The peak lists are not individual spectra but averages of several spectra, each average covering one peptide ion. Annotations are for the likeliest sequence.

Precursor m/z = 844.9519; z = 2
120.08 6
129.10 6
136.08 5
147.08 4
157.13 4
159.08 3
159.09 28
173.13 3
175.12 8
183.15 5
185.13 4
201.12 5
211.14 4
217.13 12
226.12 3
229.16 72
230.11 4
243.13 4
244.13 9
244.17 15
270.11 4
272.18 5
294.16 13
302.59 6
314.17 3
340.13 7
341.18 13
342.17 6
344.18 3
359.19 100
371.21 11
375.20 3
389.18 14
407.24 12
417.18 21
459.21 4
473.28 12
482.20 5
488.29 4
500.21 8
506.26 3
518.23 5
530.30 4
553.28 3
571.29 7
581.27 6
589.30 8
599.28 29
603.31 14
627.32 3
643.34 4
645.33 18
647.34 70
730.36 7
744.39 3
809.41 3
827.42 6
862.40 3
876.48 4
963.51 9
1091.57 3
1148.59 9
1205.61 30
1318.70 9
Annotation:
mz,ion
175.12,y1 +R
375.20,y3 +AE
488.29,y4 +L
876.48,y8
963.51,y9 +S
1091.57,y10 +Q
1148.59,y11 +G
1205.61,y12 +G
603.31,y12²⁺
1318.70,y13 +L
185.13,b2 +IA
371.21,b3 +W
744.39,y14-NH3²⁺
157.13,a2
159.09,immonium W
Top candidate: IAWLGGQSSSLTLAER
Confidence in the match: high
Mods: none
Molecular formula: C74H121N21O24
Theoretical neutral mass: 1687.8893 Da
Share of listed intensity explained: 20%
Backbone bonds with an ion: 10 of 15

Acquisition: The sample material stems from Escherichia coli. The experiment used HCD for fragmentation.